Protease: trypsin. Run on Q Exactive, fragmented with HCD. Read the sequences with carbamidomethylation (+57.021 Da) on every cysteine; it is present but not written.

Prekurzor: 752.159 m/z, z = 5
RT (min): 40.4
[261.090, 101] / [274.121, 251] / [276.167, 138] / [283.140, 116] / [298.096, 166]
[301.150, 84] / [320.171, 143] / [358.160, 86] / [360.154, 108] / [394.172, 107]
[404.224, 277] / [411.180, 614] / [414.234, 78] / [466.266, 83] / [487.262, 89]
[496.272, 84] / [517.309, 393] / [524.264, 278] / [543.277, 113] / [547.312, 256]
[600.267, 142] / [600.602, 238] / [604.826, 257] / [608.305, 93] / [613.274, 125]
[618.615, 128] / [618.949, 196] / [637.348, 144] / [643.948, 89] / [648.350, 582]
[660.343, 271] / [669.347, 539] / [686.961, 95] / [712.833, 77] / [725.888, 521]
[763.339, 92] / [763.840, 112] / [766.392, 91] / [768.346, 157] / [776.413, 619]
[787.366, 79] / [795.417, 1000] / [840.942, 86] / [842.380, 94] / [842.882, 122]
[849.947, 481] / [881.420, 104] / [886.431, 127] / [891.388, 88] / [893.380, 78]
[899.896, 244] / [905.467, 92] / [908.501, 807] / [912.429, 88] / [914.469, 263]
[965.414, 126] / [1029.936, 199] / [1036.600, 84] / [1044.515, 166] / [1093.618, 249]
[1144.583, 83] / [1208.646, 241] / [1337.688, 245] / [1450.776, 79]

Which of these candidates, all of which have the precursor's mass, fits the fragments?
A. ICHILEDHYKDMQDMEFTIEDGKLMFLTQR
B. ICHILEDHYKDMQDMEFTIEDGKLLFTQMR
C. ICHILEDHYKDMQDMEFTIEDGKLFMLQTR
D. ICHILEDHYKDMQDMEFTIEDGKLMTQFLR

Candidate C, ICHILEDHYKDMQDMEFTIEDGKLFMLQTR.

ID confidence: firm, 99%
Fragment annotation: 276.167 -> y2 | 404.224 -> y3 | 517.309 -> y4 | 648.350 -> y5 | 795.417 -> y6 | 908.501 -> y7 | 1036.600 -> y8 | 1093.618 -> y9 | 547.312 -> y9^2 | 1208.646 -> y10 | 604.826 -> y10^2 | 1337.688 -> y11 | 669.347 -> y11^2 | 1450.776 -> y12 | 725.888 -> y12^2 | 776.413 -> y13^2 | 849.947 -> y14^2 | 914.469 -> y15^2 | 274.121 -> b2 | 411.180 -> b3 | 524.264 -> b4 | 637.348 -> b5 | 766.392 -> b6 | 881.420 -> b7 | 712.833 -> b11^2 | 842.380 -> b13^2 | 899.896 -> b14^2 | 600.267 -> b14^3 | 965.414 -> b15^2 | 643.948 -> b15^3 | 1029.936 -> b16^2 | 686.961 -> b16^3 | 660.343 -> y11-H2O^2 | 840.942 -> y14-H2O^2 | 905.467 -> y15-H2O^2 | 891.388 -> b14-NH3^2 | 496.272 -> a4 | 261.090 -> int ME | 298.096 -> int CH | 301.150 -> int DGK | 358.160 -> int LED | 414.234 -> int DGKL | 600.602 -> b14^3 isotope | 842.882 -> b13^2 isotope